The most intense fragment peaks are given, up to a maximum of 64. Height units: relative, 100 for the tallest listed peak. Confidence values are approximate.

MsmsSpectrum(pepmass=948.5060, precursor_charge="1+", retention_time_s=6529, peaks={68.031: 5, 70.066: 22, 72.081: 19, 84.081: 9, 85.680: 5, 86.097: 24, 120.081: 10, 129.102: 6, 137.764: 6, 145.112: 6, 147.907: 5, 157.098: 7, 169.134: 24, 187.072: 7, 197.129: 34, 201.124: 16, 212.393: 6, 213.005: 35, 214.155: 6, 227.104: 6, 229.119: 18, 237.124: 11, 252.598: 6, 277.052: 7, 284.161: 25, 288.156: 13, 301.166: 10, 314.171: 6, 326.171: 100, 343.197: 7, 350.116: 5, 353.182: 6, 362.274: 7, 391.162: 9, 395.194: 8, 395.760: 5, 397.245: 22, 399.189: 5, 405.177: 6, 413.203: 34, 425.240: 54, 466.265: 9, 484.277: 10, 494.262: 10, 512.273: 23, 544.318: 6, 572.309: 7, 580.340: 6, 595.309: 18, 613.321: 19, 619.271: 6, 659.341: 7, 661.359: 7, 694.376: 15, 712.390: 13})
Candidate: SLSPVEVFA (confidence 0.99)
Modifications: none; Elemental formula: C44H69N9O14; Mass error: +2.5 ppm; Explained intensity: 58%; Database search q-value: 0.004; Taxon: Homo sapiens; Precursor neutral mass: 947.499 Da
Marked peaks: 70.066 imm. P, 72.081 imm. V, 86.097 imm. L/I, 120.081 imm. F, 201.124 b2, 237.124 y2, 284.161 int SPV, 288.156 b3, 326.171 int PVE, 397.245 int LSPV, 413.203 int SPVE, 425.240 int PVEV, 466.265 b5-H2O, 484.277 b5, 572.309 int PVEVF, 595.309 b6-H2O, 613.321 b6, 661.359 y6, 694.376 b7-H2O, 712.390 b7

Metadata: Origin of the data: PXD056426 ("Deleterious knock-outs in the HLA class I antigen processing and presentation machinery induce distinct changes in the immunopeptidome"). The sample under study is from Homo sapiens. Conditions of this sample: strain: HAP1; material: cultured cells; extract: HLA class I immunopeptides (W6/32 immunoprecipitation). Undigested sample; no protease applied. Fragment spectra were generated by HCD and measured on Q Exactive HF.